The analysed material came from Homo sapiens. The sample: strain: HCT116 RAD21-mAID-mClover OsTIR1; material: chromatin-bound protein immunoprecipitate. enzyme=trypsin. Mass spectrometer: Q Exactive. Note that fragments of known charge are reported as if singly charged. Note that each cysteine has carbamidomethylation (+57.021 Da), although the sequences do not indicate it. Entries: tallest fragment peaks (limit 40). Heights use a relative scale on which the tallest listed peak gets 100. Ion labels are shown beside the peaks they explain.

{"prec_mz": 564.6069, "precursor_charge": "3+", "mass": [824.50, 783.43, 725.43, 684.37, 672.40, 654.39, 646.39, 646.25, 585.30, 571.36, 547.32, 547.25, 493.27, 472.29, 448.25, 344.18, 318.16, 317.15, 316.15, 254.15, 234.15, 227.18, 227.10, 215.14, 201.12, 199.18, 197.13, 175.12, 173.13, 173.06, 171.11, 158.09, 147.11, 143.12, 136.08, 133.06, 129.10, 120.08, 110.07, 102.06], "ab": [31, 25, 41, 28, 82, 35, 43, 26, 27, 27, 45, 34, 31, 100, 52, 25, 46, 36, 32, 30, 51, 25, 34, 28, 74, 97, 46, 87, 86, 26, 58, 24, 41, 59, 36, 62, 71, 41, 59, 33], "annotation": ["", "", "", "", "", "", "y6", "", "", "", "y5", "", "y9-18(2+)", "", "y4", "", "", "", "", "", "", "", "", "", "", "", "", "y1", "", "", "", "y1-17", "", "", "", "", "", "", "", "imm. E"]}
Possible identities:
  VQGSDSDEEVVVATTR (fairly high)
Elemental formula: C68H114N20O30 | Mass error: -1.2 ppm | Bonds covered: 4 of 15 | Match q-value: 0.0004 | Taxon: Homo sapiens | Precursor neutral mass: 1690.799 Da | Order not shown by the fragments: V1-V10, A13-T15